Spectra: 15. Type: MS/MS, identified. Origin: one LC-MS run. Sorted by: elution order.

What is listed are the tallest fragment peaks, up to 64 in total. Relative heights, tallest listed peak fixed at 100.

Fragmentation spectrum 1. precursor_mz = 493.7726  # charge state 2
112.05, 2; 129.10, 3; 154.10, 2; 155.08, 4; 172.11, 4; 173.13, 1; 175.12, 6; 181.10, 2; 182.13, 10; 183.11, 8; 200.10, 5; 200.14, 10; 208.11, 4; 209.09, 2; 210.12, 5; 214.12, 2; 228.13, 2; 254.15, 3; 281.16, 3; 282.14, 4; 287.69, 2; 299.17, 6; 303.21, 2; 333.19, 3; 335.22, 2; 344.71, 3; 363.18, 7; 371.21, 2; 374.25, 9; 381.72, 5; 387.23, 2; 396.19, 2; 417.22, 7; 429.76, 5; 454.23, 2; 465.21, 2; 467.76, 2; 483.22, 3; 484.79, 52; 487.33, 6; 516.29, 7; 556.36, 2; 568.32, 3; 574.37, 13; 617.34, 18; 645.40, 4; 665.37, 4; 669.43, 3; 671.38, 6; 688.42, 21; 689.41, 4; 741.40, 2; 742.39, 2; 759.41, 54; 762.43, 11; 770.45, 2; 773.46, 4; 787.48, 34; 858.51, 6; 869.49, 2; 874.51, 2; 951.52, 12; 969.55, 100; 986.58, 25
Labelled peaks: y1 175.12 | y3 417.22 | y4 516.29 | y5 617.34 | y7 759.41 | b2 228.13 | b3 299.17 | y7-H2O 741.40 | y7-NH3 742.39 | y7-H2O^2 371.21 | b2-H2O 210.12 | b3-H2O 281.16 | b3-NH3 282.14 | b5-NH3 454.23 | a2 200.14
Sequence: QVAATVQNR
Posterior probability: 99%
Not ruled out: none in contention
Modified residues: none
Calculated monoisotopic mass: 985.5305 Da
Error: +0.2 ppm
Observed mass: 985.531 Da
Likely co-fragmented peptide: QAVNSIAKR (2+), giving b2 200.10 | y2 303.21 | y3 374.25 | y4 487.33 | y5 574.37 | y7 787.48

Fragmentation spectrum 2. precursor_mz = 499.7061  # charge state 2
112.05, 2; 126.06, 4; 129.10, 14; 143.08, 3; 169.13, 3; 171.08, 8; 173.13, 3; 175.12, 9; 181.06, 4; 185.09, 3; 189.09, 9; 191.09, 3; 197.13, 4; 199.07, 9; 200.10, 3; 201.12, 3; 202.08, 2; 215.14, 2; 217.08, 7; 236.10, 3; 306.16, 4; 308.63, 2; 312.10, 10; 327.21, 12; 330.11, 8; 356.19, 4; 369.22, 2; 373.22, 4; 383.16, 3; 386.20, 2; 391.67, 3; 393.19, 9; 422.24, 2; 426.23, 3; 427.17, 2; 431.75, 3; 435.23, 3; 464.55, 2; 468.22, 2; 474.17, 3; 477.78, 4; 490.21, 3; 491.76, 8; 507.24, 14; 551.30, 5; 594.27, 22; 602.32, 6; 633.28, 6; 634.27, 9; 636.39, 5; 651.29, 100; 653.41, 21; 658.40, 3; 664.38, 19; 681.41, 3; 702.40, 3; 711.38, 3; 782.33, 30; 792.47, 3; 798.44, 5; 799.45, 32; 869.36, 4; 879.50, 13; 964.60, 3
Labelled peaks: y1 175.12 | y2 306.16 | y3 393.19 | y4 507.24 | y5 594.27 | y6 651.29 | y7 782.33 | y7^2 391.67 | y8 869.36 | b2 217.08 | y4-NH3 490.21 | y6-H2O 633.28 | y6-NH3 634.27 | b2-H2O 199.07 | b3-H2O 330.11 | b5-H2O 474.17 | a2 189.09 | int SN 202.08
Sequence: ESMGSNSMR
Posterior probability: 99%
Not ruled out: none in contention
Modified residues: none
Calculated monoisotopic mass: 997.3957 Da
Error: +1.9 ppm
Observed mass: 997.398 Da

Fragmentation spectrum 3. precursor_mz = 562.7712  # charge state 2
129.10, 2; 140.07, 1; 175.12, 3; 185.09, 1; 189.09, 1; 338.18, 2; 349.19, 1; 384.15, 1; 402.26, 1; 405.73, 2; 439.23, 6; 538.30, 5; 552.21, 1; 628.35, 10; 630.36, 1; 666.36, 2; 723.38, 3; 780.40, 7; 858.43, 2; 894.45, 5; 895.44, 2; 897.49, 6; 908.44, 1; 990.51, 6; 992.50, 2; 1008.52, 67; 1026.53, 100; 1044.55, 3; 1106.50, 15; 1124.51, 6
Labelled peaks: y1 175.12 | y2 338.18 | y3 439.23 | y4 538.30 | y5 666.36 | y6 723.38 | y7 780.40 | y8 894.45 | b4-H2O 384.15
Sequence: ETNGGQVTYR
Posterior probability: 90%
Not ruled out: none in contention
Modified residues: none
Calculated monoisotopic mass: 1123.5258 Da
Error: +1.8 ppm
Observed mass: 1123.528 Da

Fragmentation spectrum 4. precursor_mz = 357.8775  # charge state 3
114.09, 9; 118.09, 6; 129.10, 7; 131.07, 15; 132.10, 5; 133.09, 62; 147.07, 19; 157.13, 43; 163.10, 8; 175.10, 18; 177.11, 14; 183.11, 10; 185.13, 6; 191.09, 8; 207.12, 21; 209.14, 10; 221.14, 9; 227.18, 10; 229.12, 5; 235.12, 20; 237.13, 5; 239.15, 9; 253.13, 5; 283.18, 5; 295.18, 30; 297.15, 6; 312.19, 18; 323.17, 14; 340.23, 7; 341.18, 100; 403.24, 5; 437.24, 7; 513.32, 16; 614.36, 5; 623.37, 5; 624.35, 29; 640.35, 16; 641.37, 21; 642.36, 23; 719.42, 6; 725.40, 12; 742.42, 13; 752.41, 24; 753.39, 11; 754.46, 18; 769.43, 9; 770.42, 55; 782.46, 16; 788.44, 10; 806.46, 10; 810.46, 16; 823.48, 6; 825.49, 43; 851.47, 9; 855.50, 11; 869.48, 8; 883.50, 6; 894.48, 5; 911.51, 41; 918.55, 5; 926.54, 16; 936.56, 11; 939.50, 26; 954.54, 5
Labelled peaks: y1 118.09 | b2 185.13 | b7 825.49 | b8 954.54 | y2-H2O 229.12 | y6-NH3 742.42 | y7-H2O 869.48 | b3-H2O 295.18 | a2 157.13 | a8 926.54
Sequence: ALQKRLDEV
Posterior probability: 90%
Not ruled out: none in contention
Modified residues: none
Calculated monoisotopic mass: 1070.6084 Da
Error: +2.1 ppm
Observed mass: 1070.611 Da

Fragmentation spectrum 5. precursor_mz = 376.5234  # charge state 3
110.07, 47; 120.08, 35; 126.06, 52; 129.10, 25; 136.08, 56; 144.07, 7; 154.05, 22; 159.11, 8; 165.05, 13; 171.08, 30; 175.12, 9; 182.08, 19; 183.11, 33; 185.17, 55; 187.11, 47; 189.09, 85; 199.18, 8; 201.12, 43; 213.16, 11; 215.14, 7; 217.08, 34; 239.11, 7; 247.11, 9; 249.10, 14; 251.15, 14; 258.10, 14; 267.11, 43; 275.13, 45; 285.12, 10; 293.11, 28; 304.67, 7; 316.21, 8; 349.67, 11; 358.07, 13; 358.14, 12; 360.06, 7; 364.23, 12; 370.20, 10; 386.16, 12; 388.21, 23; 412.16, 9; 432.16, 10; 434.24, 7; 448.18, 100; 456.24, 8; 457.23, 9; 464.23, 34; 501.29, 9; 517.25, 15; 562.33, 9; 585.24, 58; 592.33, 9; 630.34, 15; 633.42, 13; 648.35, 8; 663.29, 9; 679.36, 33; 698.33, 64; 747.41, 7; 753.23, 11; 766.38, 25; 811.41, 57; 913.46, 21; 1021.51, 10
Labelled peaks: y1 175.12 | y4 464.23 | y5 592.33 | y6 679.36 | y7 766.38 | y8 913.46 | y8^2 457.23 | a2 187.11 | immonium F 120.08
Sequence: DVFSSKGMTR
Posterior probability: 90%
Not ruled out: none in contention
Modified residues: none
Calculated monoisotopic mass: 1126.5441 Da
Error: +3.8 ppm
Observed mass: 1126.548 Da
Likely co-fragmented peptide: SEVILHHEY (3+), giving y1 182.08 | b2 217.08 | y3 448.18 | y4 585.24 | y5 698.33 | y6 811.41

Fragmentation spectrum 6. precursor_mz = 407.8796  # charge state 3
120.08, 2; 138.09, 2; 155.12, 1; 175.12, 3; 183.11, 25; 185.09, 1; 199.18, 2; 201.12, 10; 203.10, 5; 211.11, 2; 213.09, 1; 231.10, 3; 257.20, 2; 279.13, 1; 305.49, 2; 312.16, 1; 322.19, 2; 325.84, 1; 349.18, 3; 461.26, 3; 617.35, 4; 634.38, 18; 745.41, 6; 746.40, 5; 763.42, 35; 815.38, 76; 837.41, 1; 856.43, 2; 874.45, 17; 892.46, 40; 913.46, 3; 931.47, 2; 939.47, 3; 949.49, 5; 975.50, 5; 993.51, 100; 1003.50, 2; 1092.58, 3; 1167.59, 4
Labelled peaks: y1 175.12 | y2 322.19 | y5 634.38 | y6 763.42 | y7 892.46 | y8 993.51 | y9 1092.58 | y3-NH3 461.26 | y5-NH3 617.35 | y6-H2O 745.41 | y6-NH3 746.40 | y7-H2O 874.45 | y8-H2O 975.50 | b2-H2O 211.11 | b3-H2O 312.16 | a2 201.12 | int TE-CO 203.10 | int TE-H2O 213.09 | int TE 231.10 | immonium F 120.08
Sequence: EVTEEGVRFR
Posterior probability: 99%
Not ruled out: none in contention
Modified residues: none
Calculated monoisotopic mass: 1220.6149 Da
Error: +1.7 ppm
Observed mass: 1220.617 Da

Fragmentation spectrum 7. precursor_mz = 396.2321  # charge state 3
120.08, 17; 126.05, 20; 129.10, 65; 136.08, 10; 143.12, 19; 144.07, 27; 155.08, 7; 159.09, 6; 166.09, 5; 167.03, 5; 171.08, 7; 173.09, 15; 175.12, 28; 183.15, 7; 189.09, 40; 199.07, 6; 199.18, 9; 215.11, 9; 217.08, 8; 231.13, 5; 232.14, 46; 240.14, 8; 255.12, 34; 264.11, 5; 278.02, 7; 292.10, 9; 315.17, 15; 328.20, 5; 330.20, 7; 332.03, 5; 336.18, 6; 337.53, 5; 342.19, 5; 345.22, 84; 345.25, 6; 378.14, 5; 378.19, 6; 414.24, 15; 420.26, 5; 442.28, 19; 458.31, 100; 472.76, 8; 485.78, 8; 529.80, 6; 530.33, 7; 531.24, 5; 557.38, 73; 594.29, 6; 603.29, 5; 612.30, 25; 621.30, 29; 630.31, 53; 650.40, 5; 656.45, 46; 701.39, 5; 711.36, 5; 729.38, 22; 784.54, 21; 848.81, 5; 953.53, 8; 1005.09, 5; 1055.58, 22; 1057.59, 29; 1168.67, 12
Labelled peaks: y1 175.12 | y2 232.14 | y3 345.22 | y4 458.31 | y5 557.38 | y6 656.45 | y7 784.54 | b2 217.08 | b5 531.24 | b6 630.31 | b7 729.38 | y2-NH3 215.11 | y3-NH3 328.20 | b2-H2O 199.07 | b6-H2O 612.30 | b7-H2O 711.36 | a2 189.09 | int GEK 315.17 | int GEKV 414.24
Sequence: DTGEKVVLIGR
Posterior probability: 99%
Not ruled out: none in contention
Modified residues: none
Calculated monoisotopic mass: 1185.6717 Da
Error: +2.3 ppm
Observed mass: 1185.674 Da

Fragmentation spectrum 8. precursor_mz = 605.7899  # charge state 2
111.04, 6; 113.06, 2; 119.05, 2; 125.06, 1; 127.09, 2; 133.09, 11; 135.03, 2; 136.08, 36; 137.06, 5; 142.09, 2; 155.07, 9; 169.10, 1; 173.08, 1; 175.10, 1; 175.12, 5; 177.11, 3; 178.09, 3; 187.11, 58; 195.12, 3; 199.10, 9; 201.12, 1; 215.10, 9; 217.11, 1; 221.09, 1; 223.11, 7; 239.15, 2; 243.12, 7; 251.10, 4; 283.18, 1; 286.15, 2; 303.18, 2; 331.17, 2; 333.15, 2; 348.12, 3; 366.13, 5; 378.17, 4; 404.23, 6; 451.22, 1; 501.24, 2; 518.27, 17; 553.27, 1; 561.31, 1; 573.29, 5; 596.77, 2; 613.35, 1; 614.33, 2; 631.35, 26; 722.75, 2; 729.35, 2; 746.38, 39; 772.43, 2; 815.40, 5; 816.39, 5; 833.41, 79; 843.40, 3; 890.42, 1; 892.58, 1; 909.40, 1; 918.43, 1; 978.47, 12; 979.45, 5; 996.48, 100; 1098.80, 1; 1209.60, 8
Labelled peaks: y1 175.12 | y2 303.18 | y3 404.23 | y4 518.27 | y5 631.35 | y6 746.38 | y7 833.41 | y8 996.48 | b2 215.10 | b3 378.17 | y2-NH3 286.15 | y4-NH3 501.24 | y5-H2O 613.35 | y5-NH3 614.33 | y6-NH3 729.35 | y7-H2O 815.40 | y7-NH3 816.39 | y8-H2O 978.47 | y8-NH3 979.45 | a2 187.11 | int YS-CO 223.11 | int YS 251.10 | int YSD-H2O 348.12 | int YSD 366.13 | immonium Y 136.08
Sequence: DVYSDLNTQR
Posterior probability: 99%
Not ruled out: none in contention
Modified residues: none
Calculated monoisotopic mass: 1209.5626 Da
Error: +2.2 ppm
Observed mass: 1209.565 Da

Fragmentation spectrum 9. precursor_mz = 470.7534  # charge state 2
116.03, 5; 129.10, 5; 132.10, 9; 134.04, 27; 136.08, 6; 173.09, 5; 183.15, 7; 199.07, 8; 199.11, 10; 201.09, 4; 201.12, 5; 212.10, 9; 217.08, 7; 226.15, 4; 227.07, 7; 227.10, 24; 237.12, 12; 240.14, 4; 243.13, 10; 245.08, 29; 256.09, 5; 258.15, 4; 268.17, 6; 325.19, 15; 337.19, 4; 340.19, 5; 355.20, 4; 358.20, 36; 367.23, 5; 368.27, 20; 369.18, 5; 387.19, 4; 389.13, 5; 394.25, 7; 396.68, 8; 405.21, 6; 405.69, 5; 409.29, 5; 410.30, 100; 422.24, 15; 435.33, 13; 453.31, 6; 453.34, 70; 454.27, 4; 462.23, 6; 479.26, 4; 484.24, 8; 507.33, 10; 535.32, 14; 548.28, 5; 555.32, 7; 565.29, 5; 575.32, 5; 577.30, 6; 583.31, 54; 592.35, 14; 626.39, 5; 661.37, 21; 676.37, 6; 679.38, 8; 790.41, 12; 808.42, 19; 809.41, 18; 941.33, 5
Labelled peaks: y1 132.10 | y3 358.20 | b2 258.15 | b3 387.19 | b4 484.24 | b5 583.31 | b7 809.41 | y2-H2O 243.13 | y3-H2O 340.19 | b2-H2O 240.14 | b3-H2O 369.18 | a5 555.32
Sequence: KEEPVPEL
Posterior probability: 95%
Not ruled out: none in contention
Modified residues: none
Calculated monoisotopic mass: 939.4913 Da
Error: +1.0 ppm
Observed mass: 939.492 Da

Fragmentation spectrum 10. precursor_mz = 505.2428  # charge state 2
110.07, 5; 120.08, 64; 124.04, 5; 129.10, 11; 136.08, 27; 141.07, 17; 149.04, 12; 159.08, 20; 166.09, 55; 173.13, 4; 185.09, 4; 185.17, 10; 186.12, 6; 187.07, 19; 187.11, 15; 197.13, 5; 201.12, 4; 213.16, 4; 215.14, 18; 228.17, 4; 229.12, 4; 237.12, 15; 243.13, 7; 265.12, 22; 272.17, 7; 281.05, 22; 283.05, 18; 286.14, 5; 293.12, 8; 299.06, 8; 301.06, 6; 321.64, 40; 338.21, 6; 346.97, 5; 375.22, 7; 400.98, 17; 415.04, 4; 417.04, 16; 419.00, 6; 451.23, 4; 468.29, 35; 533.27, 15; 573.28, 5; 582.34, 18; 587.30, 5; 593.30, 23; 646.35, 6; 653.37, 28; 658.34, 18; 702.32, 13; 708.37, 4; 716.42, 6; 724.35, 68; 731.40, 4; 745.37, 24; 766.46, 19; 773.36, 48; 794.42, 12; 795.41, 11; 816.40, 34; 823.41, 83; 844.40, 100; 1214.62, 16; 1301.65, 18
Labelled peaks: y1 166.09 | y2 237.12 | y5 593.30 | y6 724.35 | y7 823.41 | b2 187.07 | b3 286.14 | b5 573.28 | b6 702.32 | b7 773.36 | b8 844.40 | a2 159.08 | a7 745.37 | a8 816.40 | int EV-CO 201.12 | int EV 229.12 | immonium F 120.08
Sequence: GEVMREAAF
Posterior probability: 99%
Not ruled out: none in contention
Modified residues: none
Calculated monoisotopic mass: 1008.4699 Da
Error: +1.2 ppm
Observed mass: 1008.471 Da

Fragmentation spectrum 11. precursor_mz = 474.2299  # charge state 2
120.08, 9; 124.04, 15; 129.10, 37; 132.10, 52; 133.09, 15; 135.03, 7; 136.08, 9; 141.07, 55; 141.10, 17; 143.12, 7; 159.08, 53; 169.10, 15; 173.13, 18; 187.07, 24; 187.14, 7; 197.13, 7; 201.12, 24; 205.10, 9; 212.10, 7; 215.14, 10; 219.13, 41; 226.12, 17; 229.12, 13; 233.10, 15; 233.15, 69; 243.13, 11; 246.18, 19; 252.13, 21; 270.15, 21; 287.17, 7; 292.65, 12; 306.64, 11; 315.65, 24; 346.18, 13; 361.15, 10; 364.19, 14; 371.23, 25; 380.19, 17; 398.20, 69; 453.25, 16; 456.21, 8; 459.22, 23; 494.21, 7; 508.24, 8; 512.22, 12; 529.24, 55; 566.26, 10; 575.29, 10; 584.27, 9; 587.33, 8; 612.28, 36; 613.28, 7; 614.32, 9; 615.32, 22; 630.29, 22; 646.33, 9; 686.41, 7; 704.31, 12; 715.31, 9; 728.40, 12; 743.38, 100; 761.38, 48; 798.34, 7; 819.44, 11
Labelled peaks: y1 132.10 | y2 233.15 | y3 364.19 | y7 761.38 | b2 187.07 | b5 456.21 | b6 584.27 | b7 715.31 | y2-H2O 215.14 | y3-H2O 346.18 | y5-H2O 575.29 | y6-H2O 646.33 | y7-H2O 743.38 | b6-H2O 566.26 | b8-H2O 798.34 | a2 159.08 | int PAT-H2O 252.13 | int PAT 270.15 | int TQM 361.15 | int PATQ 398.20 | int PATQM 529.24 | int PATQMT 630.29
Sequence: GEPATQMTL
Posterior probability: 99%
Not ruled out: none in contention
Modified residues: none
Calculated monoisotopic mass: 946.4430 Da
Error: +2.4 ppm
Observed mass: 946.445 Da

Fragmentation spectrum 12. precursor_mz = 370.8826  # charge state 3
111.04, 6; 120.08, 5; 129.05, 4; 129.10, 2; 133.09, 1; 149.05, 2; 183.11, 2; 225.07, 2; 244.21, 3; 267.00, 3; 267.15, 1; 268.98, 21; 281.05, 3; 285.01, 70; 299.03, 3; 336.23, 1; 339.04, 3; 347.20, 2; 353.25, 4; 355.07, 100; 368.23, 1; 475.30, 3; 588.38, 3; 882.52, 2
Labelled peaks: y3 347.20 | y4 475.30 | y5 588.38 | y6^2 368.23 | y7 882.52 | immonium F 120.08
Sequence: EVFFLKATR
Posterior probability: 90%
Not ruled out: none in contention
Modified residues: none
Calculated monoisotopic mass: 1109.6233 Da
Error: +2.4 ppm
Observed mass: 1109.626 Da

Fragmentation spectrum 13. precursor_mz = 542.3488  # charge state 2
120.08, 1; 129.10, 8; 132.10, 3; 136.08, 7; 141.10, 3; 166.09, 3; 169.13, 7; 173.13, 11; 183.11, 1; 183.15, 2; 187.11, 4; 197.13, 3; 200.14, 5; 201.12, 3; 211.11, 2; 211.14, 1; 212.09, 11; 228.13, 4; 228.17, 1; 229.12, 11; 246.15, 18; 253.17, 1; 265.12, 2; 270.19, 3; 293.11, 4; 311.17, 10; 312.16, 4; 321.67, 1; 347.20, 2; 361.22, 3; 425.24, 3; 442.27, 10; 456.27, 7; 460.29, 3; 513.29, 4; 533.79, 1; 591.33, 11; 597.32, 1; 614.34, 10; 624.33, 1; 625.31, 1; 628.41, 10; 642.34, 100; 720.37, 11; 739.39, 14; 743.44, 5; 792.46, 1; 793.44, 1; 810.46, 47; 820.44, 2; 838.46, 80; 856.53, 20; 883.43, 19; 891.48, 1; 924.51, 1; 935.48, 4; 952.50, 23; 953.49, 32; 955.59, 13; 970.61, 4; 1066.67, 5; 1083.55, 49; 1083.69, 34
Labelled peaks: y1 132.10 | y2 246.15 | y5 628.41 | y6 743.44 | y7 856.53 | y8 955.59 | b2 228.17 | y2-H2O 228.13 | y2-NH3 229.12 | b2-NH3 211.14 | precursor 1083.69
Sequence: KVLDLRINL
Posterior probability: 90%
Not ruled out: none in contention
Modified residues: none
Calculated monoisotopic mass: 1082.6812 Da
Error: +1.7 ppm
Observed mass: 1082.683 Da
Likely co-fragmented peptide: RLWGEPVNL (2+), giving b2 270.19 | y4 442.27 | b3 456.27 | b4 513.29 | b5 642.34 | b6 739.39 | b7 838.46 | b8 952.50

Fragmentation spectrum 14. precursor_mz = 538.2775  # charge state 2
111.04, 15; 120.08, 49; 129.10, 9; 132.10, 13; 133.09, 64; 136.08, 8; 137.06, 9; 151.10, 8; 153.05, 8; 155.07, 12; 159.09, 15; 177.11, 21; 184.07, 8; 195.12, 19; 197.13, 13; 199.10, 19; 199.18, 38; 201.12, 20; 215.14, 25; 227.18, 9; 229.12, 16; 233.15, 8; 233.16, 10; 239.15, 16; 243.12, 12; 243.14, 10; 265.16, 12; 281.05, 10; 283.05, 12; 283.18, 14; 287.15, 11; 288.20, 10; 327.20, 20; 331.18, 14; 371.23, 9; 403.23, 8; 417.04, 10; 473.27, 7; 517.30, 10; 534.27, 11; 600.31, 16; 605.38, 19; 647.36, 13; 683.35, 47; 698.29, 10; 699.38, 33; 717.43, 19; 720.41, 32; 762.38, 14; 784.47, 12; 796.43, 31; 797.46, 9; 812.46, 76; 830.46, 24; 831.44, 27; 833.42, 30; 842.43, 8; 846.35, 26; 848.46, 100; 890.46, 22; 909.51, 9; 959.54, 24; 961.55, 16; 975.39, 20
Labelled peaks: y2 288.20 | y3 403.23 | y4 534.27 | y5 647.36 | y6 762.38 | y7 833.42 | b2 243.14 | a2 215.14
Sequence: EIADLMDLR
Posterior probability: 90%
Not ruled out: none in contention
Modified residues: none
Calculated monoisotopic mass: 1074.5379 Da
Error: +2.3 ppm
Observed mass: 1074.540 Da

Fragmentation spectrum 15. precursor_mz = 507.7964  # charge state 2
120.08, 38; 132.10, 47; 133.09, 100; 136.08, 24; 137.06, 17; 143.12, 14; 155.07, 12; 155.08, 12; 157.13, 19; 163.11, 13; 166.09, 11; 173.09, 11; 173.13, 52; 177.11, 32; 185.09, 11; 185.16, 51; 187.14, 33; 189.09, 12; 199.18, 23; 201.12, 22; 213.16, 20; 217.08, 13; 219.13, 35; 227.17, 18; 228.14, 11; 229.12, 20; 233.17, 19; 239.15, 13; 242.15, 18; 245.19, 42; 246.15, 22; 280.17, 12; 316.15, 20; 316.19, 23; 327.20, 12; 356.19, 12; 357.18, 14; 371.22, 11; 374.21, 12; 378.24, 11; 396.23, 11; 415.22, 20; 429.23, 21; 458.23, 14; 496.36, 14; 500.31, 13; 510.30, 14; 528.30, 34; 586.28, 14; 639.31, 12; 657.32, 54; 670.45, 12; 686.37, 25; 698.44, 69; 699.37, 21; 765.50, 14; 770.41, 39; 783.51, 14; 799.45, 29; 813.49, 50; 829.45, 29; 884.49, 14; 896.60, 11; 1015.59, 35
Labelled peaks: y1 132.10 | y2 245.19 | y6 670.45 | b2 217.08 | b4 458.23 | b5 586.28 | b6 657.32 | b7 770.41 | y2-H2O 227.17 | b6-H2O 639.31 | a2 189.09
Sequence: SEQLQALLL
Posterior probability: 99%
Not ruled out: none in contention
Modified residues: none
Calculated monoisotopic mass: 1013.5757 Da
Error: +2.5 ppm
Observed mass: 1013.578 Da

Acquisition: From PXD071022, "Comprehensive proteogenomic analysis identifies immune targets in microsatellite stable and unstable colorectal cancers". In terms of species, the sample is from Homo sapiens. Recorded for this sample: material: primary tumor tissue (colon); clinical group: colorectal adenocarcinoma; extract: HLA class I peptides (W6/32 immunoprecipitation). Digestion enzyme: none used. Acquired on Orbitrap Ascend.